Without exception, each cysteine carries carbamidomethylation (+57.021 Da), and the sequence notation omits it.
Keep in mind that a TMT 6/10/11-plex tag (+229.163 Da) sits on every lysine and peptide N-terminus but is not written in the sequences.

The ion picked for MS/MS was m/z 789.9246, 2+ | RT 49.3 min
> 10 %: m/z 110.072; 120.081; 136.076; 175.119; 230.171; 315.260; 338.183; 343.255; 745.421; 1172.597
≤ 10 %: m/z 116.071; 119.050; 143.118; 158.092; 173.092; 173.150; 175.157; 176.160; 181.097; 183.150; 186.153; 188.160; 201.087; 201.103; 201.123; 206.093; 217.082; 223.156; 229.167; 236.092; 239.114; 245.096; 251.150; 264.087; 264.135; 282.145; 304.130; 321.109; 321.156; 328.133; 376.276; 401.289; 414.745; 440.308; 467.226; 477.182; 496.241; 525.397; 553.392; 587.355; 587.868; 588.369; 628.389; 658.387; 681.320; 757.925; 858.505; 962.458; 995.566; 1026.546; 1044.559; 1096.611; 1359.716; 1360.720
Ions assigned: y1 175.119, y2 338.183, y3 467.226, y5 681.320, b1 343.255, b2 440.308, b3 553.392, y1-NH3 158.092, y2-NH3 321.156, y8-CH4SO 962.458, y10-CH4SO 1172.597, a1 315.260, a3 525.397, prec-CH4SO++ 757.925, imm(Y) 136.076, tag ion 230.171
Best candidate: IPLPM(ox)TVDEYR
Chance of being right: 99%
Modifications: oxidation on M5; Elemental formula: C68[13C]4H116N15[15N]O21S; Theoretical neutral mass: 1577.8326 Da; Precursor error: +1.3 ppm; Explained intensity: 59%; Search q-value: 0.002; Organism: Mus musculus; Neutral mass: 1577.835 Da; Order not fixed by the main ion series: P4-T6, V7-D8

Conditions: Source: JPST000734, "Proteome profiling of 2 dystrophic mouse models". Sample species: Mus musculus. Protein cleavage by trypsin. Instrument = Q Exactive; fragmentation = HCD.